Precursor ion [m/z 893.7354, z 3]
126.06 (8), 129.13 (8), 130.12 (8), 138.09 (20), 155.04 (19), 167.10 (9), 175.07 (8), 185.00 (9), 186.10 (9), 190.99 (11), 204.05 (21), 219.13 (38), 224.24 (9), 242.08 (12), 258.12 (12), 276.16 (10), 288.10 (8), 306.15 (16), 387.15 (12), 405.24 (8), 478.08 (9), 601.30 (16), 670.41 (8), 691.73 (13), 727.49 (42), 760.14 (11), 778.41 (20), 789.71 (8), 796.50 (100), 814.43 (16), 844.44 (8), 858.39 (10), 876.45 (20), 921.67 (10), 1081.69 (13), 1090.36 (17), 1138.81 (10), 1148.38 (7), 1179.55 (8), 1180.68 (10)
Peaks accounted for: -
Peptide: unidentified
Measured neutral mass: 2678.184 Da

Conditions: The sample material stems from Mus musculus. Recorded on Orbitrap Fusion Lumos. Fragment m/z values are accurate only to about 0.5.